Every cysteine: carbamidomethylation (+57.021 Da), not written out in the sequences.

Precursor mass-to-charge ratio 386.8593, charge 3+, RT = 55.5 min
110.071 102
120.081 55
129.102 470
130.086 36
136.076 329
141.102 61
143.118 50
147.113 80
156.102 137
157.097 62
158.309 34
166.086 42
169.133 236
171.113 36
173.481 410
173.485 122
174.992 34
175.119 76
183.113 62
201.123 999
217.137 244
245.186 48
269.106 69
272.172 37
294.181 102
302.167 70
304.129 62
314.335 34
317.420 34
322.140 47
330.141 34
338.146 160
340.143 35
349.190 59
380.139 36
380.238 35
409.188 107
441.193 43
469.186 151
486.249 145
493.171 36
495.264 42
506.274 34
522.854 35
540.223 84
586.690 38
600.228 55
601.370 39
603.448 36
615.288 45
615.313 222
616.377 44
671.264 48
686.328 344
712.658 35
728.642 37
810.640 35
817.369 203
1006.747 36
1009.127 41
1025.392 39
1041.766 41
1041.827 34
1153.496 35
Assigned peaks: 110.07 -> imm(H); 129.10 -> y1-H2O; 130.09 -> y1-NH3; 147.11 -> y1; 201.12 -> a2; 338.15 -> internal-AEH; 340.14 -> internal-HMA; 349.19 -> y3; 409.19 -> y7^2; 469.19 -> internal-MAEH; 486.25 -> y4; 615.29 -> y5; 686.33 -> y6; 817.37 -> y7
Hits:
1. DIIMAEHMAK	0.99
Modified residues: none; Monoisotopic mass: 1157.5573 Da; Precursor error: -1.1 ppm; Intensity explained: 44%; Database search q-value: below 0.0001; Taxon: Chlamydomonas reinhardtii

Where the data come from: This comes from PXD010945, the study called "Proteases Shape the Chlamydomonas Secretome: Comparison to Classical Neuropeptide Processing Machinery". Sampled organism(s): Chlamydomonas reinhardtii. Proteolysis: trypsin. Fragmentation by HCD; spectra measured on Orbitrap Fusion.